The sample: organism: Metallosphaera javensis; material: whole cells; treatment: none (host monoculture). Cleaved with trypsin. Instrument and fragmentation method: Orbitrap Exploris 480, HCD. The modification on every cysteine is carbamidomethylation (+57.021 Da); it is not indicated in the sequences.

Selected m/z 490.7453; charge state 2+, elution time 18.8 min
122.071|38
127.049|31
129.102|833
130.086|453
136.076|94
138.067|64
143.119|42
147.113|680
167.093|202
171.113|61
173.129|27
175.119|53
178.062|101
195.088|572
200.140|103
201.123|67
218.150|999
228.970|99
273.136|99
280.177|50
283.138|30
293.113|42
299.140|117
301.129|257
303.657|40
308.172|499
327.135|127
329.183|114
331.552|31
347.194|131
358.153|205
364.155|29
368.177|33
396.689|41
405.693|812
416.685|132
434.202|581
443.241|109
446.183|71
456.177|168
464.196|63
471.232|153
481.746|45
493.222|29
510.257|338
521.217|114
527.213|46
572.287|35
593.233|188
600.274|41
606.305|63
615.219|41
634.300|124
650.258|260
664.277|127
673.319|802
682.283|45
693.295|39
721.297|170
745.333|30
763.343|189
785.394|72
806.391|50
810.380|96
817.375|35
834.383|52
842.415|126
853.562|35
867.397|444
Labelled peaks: 129.102 y1-H2O | 130.086 y1-NH3 | 136.076 Y immonium | 143.119 a2 | 147.113 y1 | 167.093 int(GH-CO) | 171.113 b2 | 195.088 int(GH) | 200.140 y2-H2O | 201.123 y2-NH3 | 218.150 y2 | 273.136 int(HY-CO) | 280.177 a3 | 293.113 int(YE) | 299.140 int(YY-CO) | 301.129 int(HY) | 308.172 b3 | 327.135 int(YY) | 329.183 y3-H2O | 347.194 y3 | 358.153 int(GHY) | 396.689 y6-H2O 2+ | 405.693 y6 2+ | 434.202 y7 2+ | 443.241 a4 | 456.177 int(YYE) | 464.196 int(HYY) | 471.232 b4 | 481.746 p-H2O 2+ | 510.257 y4 | 521.217 int(GHYY) | 527.213 int(YYEA) | 593.233 int(HYYE) | 606.305 a5 | 634.300 b5 | 673.319 y5 | 745.333 b6-H2O | 763.343 b6 | 810.380 y6 | 834.383 b7 | 867.397 y7
Proposed peptide: IGHYYEAK, probability 99%
PTMs: none; Molecular formula: C46H65N11O13; Monoisotopic mass: 979.4763 Da; Error: -0.3 ppm; Backbone bonds with an ion: 7 of 7; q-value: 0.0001; Neutral mass: 979.476 Da; Residues the ladder does not order: none